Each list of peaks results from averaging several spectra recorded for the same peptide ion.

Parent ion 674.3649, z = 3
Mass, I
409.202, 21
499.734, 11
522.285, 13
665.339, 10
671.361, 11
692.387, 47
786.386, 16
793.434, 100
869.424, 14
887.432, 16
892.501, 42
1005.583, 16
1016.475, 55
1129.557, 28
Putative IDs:
- KLGGTVDDTELVTGLIFDK - near certain, 99%
Backbone bonds with an ion: 9 of 18
Residues the ladder does not order: K1-D7, G14-L15, F17-K19
Marked peaks: y3 at 409.202; y4 at 522.285; y6 at 692.387; y7 at 793.434; y8 at 892.501; y9 at 1005.583; b7 at 671.361; b8 at 786.386; b9 at 887.432; b10 at 1016.475; b11 at 1129.557; b13²⁺ at 665.339; b9-H2O at 869.424; b10-H2O²⁺ at 499.734

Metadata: The sample analysed here came from Zea mays. Fragment ions were generated by CID.